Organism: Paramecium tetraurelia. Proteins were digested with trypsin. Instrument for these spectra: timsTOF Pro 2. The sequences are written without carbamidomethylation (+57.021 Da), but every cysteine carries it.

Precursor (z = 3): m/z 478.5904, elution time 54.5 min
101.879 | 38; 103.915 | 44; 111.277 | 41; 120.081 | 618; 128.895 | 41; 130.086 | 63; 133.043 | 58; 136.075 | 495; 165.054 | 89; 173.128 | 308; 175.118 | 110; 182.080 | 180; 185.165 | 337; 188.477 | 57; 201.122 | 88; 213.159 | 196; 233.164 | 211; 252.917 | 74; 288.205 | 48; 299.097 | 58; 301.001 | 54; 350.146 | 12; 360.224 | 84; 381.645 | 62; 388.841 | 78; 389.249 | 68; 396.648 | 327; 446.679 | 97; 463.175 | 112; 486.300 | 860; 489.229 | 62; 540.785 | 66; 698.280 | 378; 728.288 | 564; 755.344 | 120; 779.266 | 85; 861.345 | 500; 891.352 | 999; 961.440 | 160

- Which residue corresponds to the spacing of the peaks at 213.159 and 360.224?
  Subtraction gives 147.065, which matches the residue mass of phenylalanine (F) (147.068).

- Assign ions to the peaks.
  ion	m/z
Imm-F	120.081
Imm-C(cam)	133.043
y(1)	175.118
a(2)	185.165
b(2)	213.159
y(2)	288.205
b(3)	360.224
y(3)	389.249
y(4)	486.300
y(8)	961.440

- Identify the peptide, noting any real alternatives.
  LVFISNNCPTIR
Certainty: 0.99

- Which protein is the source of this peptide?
  Ribosomal protein eL8/eL30/eS12/Gadd45 domain-containing protein (GSPATT00033407001, A0BYD7), residues 41 to 52; number of other genes with the same peptide: 3.

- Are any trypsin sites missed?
  None present.

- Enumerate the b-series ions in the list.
  b2 and b3.

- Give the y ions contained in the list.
  y1, y2, y3, y4 and y8.